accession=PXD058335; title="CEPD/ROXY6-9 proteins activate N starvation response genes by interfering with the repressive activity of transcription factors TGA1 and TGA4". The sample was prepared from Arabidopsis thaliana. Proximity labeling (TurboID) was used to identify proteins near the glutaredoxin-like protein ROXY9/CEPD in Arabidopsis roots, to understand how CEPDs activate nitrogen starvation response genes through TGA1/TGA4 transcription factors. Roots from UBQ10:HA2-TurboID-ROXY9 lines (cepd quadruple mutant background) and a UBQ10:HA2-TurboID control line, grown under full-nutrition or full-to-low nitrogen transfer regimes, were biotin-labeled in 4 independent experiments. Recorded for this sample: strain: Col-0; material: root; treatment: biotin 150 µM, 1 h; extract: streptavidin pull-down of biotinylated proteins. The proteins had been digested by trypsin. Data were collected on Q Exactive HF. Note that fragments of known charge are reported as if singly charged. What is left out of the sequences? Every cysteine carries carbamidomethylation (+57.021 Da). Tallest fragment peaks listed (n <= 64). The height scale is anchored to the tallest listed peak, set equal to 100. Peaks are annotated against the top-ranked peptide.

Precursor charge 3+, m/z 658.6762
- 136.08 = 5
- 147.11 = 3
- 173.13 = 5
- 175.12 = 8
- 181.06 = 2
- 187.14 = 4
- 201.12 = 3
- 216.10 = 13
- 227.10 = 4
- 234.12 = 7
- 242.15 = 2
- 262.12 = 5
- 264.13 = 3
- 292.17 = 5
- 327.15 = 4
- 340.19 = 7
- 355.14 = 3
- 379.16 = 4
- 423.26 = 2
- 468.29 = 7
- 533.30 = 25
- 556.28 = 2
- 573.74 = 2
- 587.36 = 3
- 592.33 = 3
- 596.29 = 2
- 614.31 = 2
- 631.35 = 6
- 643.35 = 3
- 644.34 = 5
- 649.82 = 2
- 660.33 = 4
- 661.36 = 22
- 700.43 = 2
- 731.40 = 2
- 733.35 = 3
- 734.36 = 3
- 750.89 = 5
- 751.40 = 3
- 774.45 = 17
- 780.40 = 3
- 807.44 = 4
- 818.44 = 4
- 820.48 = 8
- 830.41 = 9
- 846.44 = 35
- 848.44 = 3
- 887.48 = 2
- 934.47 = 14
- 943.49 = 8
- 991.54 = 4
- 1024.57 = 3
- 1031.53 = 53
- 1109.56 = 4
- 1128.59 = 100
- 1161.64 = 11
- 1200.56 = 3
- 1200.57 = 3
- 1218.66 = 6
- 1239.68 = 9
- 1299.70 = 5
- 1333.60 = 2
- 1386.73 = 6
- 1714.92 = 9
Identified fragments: 136.08 imm. Y, 173.13 internal TV-CO, 175.12 y1, 201.12 internal TV, 216.10 b2, 227.10 internal PE, 242.15 internal LQ, 292.17 internal YK, 340.19 internal PEL, 355.14 internal PPC, 379.16 b3, 468.29 internal KPEL, 533.30 y5, 556.28 y10-NH3²⁺, 596.29 internal PPCLQ, 643.35 y6-H2O, 644.34 y6-NH3, 661.36 y6, 733.35 b6, 774.45 y7, 818.44 a7, 846.44 b7, 934.47 y8, 943.49 b8, 1031.53 y9, 1128.59 y10, 1200.57 b10
Top hit: SQYKPELPPCLQGTTVR
Confidence in the match: almost certain
Theoretical neutral mass: 1973.0040 Da | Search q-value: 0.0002 | Neutral mass: 1973.007 Da